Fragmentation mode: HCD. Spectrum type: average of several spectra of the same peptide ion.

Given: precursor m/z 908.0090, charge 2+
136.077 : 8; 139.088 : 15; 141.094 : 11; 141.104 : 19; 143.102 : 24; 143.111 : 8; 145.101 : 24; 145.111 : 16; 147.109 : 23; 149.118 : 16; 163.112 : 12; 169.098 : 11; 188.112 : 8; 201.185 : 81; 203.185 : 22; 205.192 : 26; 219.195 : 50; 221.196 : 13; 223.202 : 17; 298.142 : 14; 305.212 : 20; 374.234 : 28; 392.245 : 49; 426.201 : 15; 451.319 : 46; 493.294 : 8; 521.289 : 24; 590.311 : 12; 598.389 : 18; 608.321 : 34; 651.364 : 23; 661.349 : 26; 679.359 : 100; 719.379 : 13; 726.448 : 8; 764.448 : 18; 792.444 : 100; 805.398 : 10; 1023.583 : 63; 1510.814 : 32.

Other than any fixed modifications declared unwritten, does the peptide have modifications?
Yes. Modification entry: an iTRAQ 8-plex tag on the N-terminus and an iTRAQ 8-plex tag on K11.

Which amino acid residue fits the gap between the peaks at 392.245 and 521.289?
Observed difference: 129.044. Matching residue: glutamate (E). Residue mass: 129.043.

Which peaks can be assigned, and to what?
451.319 → y1
598.389 → y2
726.448 → y3
1023.583 → y6
392.245 → b1
521.289 → b2
608.321 → b3
679.359 → b4
792.444 → b5
590.311 → b3-H2O
661.349 → b4-H2O
493.294 → a2
651.364 → a4
764.448 → a5
141.104 → int. PA-CO
169.098 → int. PA
298.142 → int. PAE
426.201 → int. PAEQ
305.212 → cleaved tag

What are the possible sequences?
[iTRAQ8plex]-SESAIPAEQFK[iTRAQ8plex] 0.99

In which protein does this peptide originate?
Small ribosomal subunit protein bS1 (rpsA, P0AG67), residues 44 to 54.

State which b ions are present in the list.
b1, b2, b3, b4 and b5.

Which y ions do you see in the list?
y1, y2, y3 and y6.

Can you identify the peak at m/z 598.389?
Peak m/z 598.389 -> y2: the last 2 residues (FK), charge 1+.